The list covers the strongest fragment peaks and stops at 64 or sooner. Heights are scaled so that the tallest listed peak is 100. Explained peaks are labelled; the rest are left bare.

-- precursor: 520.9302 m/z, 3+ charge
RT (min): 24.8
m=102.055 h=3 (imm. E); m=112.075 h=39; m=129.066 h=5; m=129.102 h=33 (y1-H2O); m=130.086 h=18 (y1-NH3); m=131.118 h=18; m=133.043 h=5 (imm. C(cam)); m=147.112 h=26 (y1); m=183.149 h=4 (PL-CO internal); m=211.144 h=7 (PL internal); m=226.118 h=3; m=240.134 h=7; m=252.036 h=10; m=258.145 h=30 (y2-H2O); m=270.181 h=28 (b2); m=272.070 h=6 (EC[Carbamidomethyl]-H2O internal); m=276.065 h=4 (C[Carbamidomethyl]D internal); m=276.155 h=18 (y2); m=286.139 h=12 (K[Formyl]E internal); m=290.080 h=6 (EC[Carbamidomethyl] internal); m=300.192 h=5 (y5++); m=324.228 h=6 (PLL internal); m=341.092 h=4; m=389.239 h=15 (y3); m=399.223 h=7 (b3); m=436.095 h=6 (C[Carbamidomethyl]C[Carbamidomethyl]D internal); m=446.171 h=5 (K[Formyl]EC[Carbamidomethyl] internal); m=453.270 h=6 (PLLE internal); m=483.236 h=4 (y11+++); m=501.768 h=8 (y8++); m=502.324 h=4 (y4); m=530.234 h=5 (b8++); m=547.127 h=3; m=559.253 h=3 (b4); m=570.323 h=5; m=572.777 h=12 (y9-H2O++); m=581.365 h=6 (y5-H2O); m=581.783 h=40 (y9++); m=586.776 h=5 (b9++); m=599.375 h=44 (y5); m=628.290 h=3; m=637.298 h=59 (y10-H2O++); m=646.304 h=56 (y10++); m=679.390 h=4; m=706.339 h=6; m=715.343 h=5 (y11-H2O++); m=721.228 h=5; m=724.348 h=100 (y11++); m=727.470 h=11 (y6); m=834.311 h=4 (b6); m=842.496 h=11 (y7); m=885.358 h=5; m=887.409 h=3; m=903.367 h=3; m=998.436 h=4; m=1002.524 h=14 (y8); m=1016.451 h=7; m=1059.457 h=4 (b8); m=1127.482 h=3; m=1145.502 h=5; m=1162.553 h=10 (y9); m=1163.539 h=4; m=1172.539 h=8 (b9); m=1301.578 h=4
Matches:
1) LK[Formyl]EC[Carbamidomethyl]C[Carbamidomethyl]DKPLLEK [0.45]
2) [Formyl]-LKEC[Carbamidomethyl]C[Carbamidomethyl]DKPLLEK [0.45]
Positional isomers that this scan does not fully resolve.
From protein: Albumin (ALB, P02769)
Location: 298-309
Protein's organism: Bos taurus
Observed mass: 1559.769 Da

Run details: Taxonomy: Mus musculus. Digestion protease: trypsin. The instrument in this experiment was Orbitrap Eclipse; ions were fragmented by HCD.